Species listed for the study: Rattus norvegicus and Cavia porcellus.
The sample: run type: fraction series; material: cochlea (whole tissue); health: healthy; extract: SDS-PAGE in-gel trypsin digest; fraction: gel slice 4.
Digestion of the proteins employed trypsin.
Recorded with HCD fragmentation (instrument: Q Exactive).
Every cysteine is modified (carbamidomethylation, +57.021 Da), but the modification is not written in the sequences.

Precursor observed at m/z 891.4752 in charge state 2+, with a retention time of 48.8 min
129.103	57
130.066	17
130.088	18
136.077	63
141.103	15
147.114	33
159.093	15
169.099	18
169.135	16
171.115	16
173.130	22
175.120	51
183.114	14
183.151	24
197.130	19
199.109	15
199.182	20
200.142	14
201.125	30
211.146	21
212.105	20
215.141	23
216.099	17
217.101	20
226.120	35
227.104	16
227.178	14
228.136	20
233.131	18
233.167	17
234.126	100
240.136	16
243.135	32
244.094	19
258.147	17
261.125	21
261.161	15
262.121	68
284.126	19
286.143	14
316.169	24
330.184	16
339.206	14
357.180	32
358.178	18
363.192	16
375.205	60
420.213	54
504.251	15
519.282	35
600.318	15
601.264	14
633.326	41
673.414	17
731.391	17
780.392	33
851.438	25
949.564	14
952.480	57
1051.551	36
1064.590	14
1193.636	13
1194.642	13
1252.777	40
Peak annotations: {"147.11": "y1 +K", "363.19": "y3 +SE", "420.21": "y4 +G", "519.28": "y5 +V", "633.33": "y6 +N", "780.39": "y7 +F", "851.44": "y8 +A", "952.48": "y9 +T", "1051.55": "y10 +V", "262.12": "b2 +NF", "375.21": "b3 +L", "504.25": "b4 +E", "129.10": "y1-H2O", "130.09": "y1-NH3", "258.15": "y2-H2O", "358.18": "b3-NH3", "601.26": "b5-NH3", "234.13": "a2", "357.18": "internal-LEN"}
Best hit: NFLENLVTAFNVGSEK (0.90)
Modifications: none; Chemical formula: C80H124N20O26; Mass error: +20.3 ppm; Bonds covered: 12 of 15; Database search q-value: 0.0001; Observed mass: 1780.936 Da